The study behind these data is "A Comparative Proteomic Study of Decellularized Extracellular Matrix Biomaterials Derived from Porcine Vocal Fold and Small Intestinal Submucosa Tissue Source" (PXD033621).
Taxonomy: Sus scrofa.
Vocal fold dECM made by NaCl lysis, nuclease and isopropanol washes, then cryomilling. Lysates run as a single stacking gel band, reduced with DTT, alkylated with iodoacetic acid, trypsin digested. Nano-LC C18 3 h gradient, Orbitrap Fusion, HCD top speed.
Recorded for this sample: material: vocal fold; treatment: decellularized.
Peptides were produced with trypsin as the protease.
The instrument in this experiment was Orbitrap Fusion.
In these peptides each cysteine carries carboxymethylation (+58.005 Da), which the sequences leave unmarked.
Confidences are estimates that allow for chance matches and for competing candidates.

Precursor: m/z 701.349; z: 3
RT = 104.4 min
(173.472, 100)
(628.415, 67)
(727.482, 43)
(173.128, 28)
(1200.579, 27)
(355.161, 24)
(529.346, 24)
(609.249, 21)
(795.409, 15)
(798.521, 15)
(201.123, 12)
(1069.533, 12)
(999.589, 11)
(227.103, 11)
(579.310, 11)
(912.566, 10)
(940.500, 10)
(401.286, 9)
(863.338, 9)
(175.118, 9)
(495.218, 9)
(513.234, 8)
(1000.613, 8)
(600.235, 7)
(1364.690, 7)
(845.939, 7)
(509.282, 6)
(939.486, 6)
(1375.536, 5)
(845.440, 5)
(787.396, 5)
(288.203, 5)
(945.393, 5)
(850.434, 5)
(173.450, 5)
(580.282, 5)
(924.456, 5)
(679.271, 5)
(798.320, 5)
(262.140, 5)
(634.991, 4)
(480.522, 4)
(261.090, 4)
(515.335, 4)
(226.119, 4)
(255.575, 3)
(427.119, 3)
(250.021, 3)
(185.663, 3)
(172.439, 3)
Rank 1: GTPEQPQCGFSNAVVQILR (prob. 99%)
Formula: C90H144N26O30S | Monoisotopic mass: 2101.0262 Da | Share of listed intensity explained: 43% | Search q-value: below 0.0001 | Protein match: Glutaredoxin-related protein 5, mitochondrial (GLRX5, A0A4X1SD79) | Residues: 57-75 | Organism: Sus scrofa | Measured neutral mass: 2101.025 Da
Peak identities: 175.12 = y1 +R; 288.20 = y2 +L; 401.29 = y3 +I; 529.35 = y4 +Q; 628.42 = y5 +V; 727.48 = y6 +V; 798.52 = y7 +A; 912.57 = y8 +N; 999.59 = y9 +S; 1364.69 = y12 +CGF; 795.41 = y14++ +PQ; 513.23 = b5; 1375.54 = b13; 850.43 = y15-H2O++; 495.22 = b5-H2O; 355.16 = internal PEQ